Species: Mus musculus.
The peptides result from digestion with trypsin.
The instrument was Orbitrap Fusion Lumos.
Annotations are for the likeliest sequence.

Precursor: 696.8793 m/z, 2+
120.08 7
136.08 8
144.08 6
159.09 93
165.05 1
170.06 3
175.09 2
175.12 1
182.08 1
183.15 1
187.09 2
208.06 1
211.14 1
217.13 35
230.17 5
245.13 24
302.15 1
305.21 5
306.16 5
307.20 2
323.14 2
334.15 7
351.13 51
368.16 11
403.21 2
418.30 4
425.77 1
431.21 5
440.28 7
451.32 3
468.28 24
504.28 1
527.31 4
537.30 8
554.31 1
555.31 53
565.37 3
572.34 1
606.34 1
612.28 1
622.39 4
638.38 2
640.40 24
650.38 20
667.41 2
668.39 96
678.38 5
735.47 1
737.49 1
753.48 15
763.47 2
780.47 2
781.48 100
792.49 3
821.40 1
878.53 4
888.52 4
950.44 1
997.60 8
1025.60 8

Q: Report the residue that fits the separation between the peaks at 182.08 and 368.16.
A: A gap of 186.08 fits tryptophan (W), residue mass 186.08.

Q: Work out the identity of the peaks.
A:
182.08 → y1+
368.16 → y2+
612.28 → y4+
468.28 → b1+
555.31 → b2+
668.39 → b3+
781.48 → b4+
878.53 → b5+
1025.60 → b6+
537.30 → b2-H2O+
650.38 → b3-H2O+
763.47 → b4-H2O+
440.28 → a1+
527.31 → a2+
640.40 → a3+
753.48 → a4+
997.60 → a6+
183.15 → int. LP-CO
211.14 → int. LP
217.13 → int. PF-CO
245.13 → int. PF
306.16 → int. FW-CO
334.15 → int. FW
431.21 → int. PFW
120.08 → imm F
136.08 → imm Y
159.09 → imm W
305.21 → whole tag

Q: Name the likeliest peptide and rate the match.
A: (tmtpro)-YSLLPFWY 99%

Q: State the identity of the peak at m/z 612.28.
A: The ion y4+ accounts for m/z 612.28: the last 4 residues (PFWY), charge 1+.

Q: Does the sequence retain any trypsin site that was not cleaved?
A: Zero missed sites.

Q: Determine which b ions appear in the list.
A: b1, b2, b3, b4, b5 and b6.

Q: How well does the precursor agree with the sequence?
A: The calculated value is m/z 696.8798, and the resulting error is -0.7 ppm.